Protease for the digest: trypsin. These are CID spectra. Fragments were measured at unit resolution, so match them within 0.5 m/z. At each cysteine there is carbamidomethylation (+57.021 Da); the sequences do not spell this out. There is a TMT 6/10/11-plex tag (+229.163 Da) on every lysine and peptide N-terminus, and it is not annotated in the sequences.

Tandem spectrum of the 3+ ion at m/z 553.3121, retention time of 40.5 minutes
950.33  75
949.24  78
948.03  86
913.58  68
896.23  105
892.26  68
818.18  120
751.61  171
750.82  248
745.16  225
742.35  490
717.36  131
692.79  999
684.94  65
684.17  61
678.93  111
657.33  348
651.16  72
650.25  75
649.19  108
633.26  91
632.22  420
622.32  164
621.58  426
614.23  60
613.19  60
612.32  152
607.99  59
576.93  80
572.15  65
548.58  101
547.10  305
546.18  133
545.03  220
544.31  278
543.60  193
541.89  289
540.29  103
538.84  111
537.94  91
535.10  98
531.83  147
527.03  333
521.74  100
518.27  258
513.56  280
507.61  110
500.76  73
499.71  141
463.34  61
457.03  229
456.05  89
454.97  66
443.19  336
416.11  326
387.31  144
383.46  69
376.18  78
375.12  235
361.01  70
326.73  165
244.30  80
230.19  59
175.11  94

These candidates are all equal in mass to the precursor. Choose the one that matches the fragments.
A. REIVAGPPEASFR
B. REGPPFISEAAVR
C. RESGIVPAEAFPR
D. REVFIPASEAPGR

(B)

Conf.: 99%
Peaks accounted for:
m/z 175.11: y1
m/z 416.11: y4
m/z 457.03: b6^2
m/z 513.56: b7^2
m/z 543.60: y10^2
m/z 545.03: y5
m/z 547.10: prec-H2O^3
m/z 621.58: b9^2
m/z 632.22: y6
m/z 633.26: y6 iso1
m/z 657.33: b10^2
m/z 692.79: b11^2
m/z 742.35: b12^2
m/z 745.16: y7
m/z 892.26: y8
m/z 913.58: b6